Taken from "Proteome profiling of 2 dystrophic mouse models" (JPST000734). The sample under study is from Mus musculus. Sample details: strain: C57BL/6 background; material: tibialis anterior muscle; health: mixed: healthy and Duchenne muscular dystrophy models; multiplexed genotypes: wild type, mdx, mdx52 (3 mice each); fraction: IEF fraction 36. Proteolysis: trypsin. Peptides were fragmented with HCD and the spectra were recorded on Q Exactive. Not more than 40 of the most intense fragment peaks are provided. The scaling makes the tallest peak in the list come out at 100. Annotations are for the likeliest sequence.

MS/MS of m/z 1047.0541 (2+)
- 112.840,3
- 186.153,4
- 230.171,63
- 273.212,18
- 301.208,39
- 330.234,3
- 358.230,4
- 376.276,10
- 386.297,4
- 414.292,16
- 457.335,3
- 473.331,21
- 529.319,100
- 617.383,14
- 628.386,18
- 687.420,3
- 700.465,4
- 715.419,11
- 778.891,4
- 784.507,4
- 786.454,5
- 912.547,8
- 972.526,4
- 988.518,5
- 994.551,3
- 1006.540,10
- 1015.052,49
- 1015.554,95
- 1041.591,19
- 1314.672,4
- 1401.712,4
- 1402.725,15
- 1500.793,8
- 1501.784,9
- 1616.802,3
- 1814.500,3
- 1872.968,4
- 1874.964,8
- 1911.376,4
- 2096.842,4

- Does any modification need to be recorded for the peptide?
  Yes. Modification entry: a TMT 6/10/11-plex tag on the N-terminus, oxidation on M11 and a TMT 6/10/11-plex tag on K15.

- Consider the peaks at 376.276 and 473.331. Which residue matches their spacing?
  Gap: 97.055 | Match: proline (P) | Residue mass: 97.053

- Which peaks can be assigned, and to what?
  tag ion = 230.171; a1 = 273.212; b1 = 301.208; y1 = 376.276; a2 = 386.297; b2 = 414.292; y2 = 473.331; b3 = 529.319; b4 = 628.386; a5 = 687.420; y4 = 700.465; b5 = 715.419; b6 = 786.454; y6-CH4SO = 912.547; b8 = 988.518; p-CH4SO(2+) = 1015.052; p-CH4SO(2+) 13C = 1015.554; y7-CH4SO = 1041.591; y11-CH4SO = 1401.712; y12-CH4SO = 1500.793; y12-CH4SO 13C = 1501.784

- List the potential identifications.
  [TMT6plex]-ALDVSASDEEM[Oxidation]ARPK[TMT6plex]
Estimated probability: 0.99
Close rivals: -

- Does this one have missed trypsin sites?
  No, none.